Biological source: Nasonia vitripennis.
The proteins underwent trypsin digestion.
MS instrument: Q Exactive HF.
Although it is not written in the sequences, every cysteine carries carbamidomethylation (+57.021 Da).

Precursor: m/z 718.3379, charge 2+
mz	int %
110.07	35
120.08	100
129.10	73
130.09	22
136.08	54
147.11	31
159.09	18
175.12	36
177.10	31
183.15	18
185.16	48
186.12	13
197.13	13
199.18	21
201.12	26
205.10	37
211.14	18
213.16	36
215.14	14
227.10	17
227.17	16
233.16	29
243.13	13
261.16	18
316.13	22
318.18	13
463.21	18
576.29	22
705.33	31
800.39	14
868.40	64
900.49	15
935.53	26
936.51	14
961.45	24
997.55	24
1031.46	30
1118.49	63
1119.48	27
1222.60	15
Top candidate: GFLSYYEICQR - 0.99
Modifications: only the fixed ones; Formula: C65H94N16O19S; Precursor mass error: +0.7 ppm; Backbone bonds with an ion: 8 of 10; Source protein: Chitinase (A0A7M7QHC3); Precursor neutral mass: 1434.661 Da; Order not shown by the fragments: G1-F2, C9-Q10
Peak identities:
y1 175.12
y3 463.21
y4 576.29
y5 705.33
y6 868.40
y7 1031.46
y8 1118.49
b2 205.10
b3 318.18
a2 177.10
internal-LS 201.12
internal-EI-CO 215.14
internal-FL-CO 233.16
internal-EI 243.13
internal-FL 261.16
imm(F) 120.08
imm(Y) 136.08